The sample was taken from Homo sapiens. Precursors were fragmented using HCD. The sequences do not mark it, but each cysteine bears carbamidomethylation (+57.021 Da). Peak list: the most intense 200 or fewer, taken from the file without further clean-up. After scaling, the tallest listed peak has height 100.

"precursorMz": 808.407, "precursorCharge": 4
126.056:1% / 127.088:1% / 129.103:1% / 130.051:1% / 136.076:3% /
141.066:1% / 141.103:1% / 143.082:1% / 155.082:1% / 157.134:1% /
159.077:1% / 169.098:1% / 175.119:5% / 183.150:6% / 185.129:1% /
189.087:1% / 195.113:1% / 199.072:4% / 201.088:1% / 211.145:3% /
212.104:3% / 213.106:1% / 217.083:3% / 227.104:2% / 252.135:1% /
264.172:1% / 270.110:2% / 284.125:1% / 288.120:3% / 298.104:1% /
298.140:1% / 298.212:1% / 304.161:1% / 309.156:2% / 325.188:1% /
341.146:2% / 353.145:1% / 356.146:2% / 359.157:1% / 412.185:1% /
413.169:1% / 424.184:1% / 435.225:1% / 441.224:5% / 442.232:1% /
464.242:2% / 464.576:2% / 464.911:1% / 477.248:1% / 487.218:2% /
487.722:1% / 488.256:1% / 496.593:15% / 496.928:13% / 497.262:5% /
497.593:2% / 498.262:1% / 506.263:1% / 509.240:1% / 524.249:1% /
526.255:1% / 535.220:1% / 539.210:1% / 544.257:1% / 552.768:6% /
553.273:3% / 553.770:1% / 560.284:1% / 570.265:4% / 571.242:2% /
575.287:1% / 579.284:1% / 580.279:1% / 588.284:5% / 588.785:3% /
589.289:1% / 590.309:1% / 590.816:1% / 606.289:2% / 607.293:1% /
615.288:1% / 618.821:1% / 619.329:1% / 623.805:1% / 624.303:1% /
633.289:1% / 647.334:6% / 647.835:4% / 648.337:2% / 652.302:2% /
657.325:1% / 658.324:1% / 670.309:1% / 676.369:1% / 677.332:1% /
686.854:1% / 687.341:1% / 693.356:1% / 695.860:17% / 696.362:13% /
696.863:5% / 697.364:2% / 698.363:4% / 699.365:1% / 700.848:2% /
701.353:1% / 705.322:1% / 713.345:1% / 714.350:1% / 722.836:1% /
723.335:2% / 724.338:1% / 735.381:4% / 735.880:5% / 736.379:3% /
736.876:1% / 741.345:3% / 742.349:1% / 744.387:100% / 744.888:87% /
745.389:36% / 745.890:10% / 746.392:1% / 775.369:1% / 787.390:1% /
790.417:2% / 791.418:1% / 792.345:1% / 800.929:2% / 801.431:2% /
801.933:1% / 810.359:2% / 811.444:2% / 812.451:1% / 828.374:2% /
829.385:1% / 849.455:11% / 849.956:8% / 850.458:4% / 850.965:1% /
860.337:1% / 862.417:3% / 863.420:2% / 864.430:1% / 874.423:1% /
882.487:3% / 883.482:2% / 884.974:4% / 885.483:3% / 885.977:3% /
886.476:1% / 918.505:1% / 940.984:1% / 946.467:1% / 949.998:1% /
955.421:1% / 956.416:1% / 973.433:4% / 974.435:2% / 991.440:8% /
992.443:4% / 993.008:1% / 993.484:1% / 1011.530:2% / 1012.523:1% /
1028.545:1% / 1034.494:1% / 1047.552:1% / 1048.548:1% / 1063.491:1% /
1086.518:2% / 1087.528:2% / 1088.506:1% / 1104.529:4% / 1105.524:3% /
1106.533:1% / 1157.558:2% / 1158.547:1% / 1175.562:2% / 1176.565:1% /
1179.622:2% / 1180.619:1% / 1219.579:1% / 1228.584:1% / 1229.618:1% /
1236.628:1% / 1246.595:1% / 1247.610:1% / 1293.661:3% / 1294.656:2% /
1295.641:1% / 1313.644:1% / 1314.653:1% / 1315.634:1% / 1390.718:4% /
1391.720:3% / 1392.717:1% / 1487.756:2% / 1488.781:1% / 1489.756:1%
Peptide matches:
* ASGPEEGLSYLAASEAPLPPGGPAEAIKEHER - 99%
Monoisotopic mass: 3229.5891 Da
Protein's organism: Homo sapiens
Neutral mass: 3229.599 Da
Order taken from the database: A1-S2, G3-E6, G7-L8, S14-E15, P23-A24
Peak assignments: 175.119 -> y1, 304.161 -> y2, 441.224 -> y3, 570.265 -> y4, 698.363 -> y5, 811.444 -> y6, 882.487 -> y7, 1011.530 -> y8, 506.263 -> y8²⁺, 1179.622 -> y10, 590.309 -> y10²⁺, 1236.628 -> y11, 618.821 -> y11²⁺, 1293.661 -> y12, 647.334 -> y12²⁺, 1390.718 -> y13, 695.860 -> y13²⁺, 464.242 -> y13³⁺, 1487.756 -> y14, 744.387 -> y14²⁺, 496.593 -> y14³⁺, 800.929 -> y15²⁺, 849.455 -> y16²⁺, 884.974 -> y17²⁺, 993.008 -> y19²⁺, 159.077 -> b2, 571.242 -> b6, 741.345 -> b8, 828.374 -> b9, 991.440 -> b10, 1104.529 -> b11, 1175.562 -> b12, 1246.595 -> b13, 686.854 -> y13-H2O²⁺, 687.341 -> y13-NH3²⁺, 735.381 -> y14-H2O²⁺, 735.880 -> y14-NH3²⁺, 940.984 -> y18-NH3²⁺, 141.066 -> b2-H2O, 424.184 -> b5-H2O, 723.335 -> b8-H2O, 810.359 -> b9-H2O, 973.433 -> b10-H2O, 1086.518 -> b11-H2O, 1157.558 -> b12-H2O, 1228.584 -> b13-H2O, 1315.634 -> b14-H2O, 713.345 -> a8, 127.088 -> GP-CO internal, 141.103 -> AP-CO internal, 143.082 -> AA internal, 155.082 -> GP internal, 157.134 -> LA-CO internal, 169.098 -> AP internal, 183.150 -> PL-CO internal, 185.129 -> LA internal, 189.087 -> SE-CO internal, 195.113 -> PP internal, 199.072 -> SE-H2O internal, 201.088 -> EA internal, 211.145 -> PL internal, 212.104 -> PGG internal, 217.083 -> SE internal, 227.104 -> PE internal, 252.135 -> PPG internal, 270.110 -> ASE-H2O internal, 284.125 -> GPE internal, 288.120 -> ASE internal, 298.140 -> EAP internal, 309.156 -> PPGG internal, 356.146 -> PEE internal, 359.157 -> AASE internal, 413.169 -> GPEE internal, 435.225 -> SYLA internal, 477.248 -> PPGGPA internal, 509.240 -> PGGPAE internal, 524.249 -> KEHE internal, 526.255 -> PEEGL internal, 136.076 -> Y immonium, 213.106 -> PGG internal isotope, 464.576 -> y13³⁺ isotope, 464.911 -> y13³⁺ 2nd isotope, 496.928 -> y14³⁺ isotope, 497.262 -> y14³⁺ 2nd isotope, 497.593 -> y14³⁺ 3rd isotope, 590.816 -> y10²⁺ isotope, 647.835 -> y12²⁺ isotope, 648.337 -> y12²⁺ 2nd isotope, 696.362 -> y13²⁺ isotope, 696.863 -> y13²⁺ 2nd isotope, 697.364 -> y13²⁺ 3rd isotope, 699.365 -> y5 isotope, 724.338 -> b8-H2O isotope, 736.379 -> y14-NH3²⁺ isotope, 736.876 -> y14-NH3²⁺ 2nd isotope, 742.349 -> b8 isotope, 744.888 -> y14²⁺ isotope, 745.389 -> y14²⁺ 2nd isotope, 745.890 -> y14²⁺ 3rd isotope, 801.431 -> y15²⁺ isotope, 801.933 -> y15²⁺ 2nd isotope, 812.451 -> y6 isotope, 829.385 -> b9 isotope, 849.956 -> y16²⁺ isotope, 850.458 -> y16²⁺ 2nd isotope, 850.965 -> y16²⁺ 3rd isotope, 885.483 -> y17²⁺ isotope, 885.977 -> y17²⁺ 2nd isotope, 886.476 -> y17²⁺ 3rd isotope, 974.435 -> b10-H2O isotope, 992.443 -> b10 isotope, 1087.528 -> b11-H2O isotope, 1105.524 -> b11 isotope, 1106.533 -> b11 2nd isotope, 1176.565 -> b12 isotope, 1180.619 -> y10 isotope, 1294.656 -> y12 isotope, 1391.720 -> y13 isotope, 1392.717 -> y13 2nd isotope